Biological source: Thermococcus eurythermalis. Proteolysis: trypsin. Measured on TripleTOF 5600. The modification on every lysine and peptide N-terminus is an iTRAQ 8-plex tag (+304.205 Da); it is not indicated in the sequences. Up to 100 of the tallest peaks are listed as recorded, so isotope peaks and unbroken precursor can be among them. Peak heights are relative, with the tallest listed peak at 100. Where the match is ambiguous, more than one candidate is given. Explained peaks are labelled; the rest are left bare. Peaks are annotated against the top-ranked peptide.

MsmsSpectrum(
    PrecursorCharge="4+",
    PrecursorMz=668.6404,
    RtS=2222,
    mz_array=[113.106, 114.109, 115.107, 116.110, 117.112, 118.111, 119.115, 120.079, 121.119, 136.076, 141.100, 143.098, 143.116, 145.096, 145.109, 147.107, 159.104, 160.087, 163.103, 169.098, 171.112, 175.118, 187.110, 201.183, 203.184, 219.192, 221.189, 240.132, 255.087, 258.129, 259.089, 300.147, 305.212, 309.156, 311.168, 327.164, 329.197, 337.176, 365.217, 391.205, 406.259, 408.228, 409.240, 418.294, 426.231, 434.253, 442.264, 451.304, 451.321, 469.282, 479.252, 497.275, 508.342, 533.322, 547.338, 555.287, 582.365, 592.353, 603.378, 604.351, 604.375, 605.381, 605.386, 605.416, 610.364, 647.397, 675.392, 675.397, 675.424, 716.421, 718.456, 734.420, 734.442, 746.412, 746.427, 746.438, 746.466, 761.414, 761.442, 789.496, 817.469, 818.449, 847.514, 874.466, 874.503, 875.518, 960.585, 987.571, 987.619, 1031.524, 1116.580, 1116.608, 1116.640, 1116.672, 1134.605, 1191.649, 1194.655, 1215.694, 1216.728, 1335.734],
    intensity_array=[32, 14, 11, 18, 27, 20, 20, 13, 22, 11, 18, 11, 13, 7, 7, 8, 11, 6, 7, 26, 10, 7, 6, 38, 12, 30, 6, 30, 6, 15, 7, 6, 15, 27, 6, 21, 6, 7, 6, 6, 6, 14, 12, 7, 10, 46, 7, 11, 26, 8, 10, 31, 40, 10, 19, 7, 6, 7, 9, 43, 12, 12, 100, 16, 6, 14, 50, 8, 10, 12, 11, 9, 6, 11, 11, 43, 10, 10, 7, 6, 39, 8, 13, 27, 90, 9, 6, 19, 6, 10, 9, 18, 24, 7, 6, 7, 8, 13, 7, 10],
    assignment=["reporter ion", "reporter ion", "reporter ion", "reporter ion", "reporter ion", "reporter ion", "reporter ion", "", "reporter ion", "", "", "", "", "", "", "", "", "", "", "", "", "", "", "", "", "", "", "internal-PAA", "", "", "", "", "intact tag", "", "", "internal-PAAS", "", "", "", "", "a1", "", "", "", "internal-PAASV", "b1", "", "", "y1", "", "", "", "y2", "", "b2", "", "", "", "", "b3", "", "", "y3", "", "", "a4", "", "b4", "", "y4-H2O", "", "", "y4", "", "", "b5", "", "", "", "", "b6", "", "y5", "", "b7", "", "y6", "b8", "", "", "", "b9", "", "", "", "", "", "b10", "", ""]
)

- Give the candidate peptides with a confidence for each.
  ELGAAAGIEVPAASVAIIEPGK (prob. 0.99)

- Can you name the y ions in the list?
  y1, y2, y3, y4, y5 and y6.

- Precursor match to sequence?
  The expected m/z is 668.6427, making the error -3.5 ppm.

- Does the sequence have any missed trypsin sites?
  No site was missed.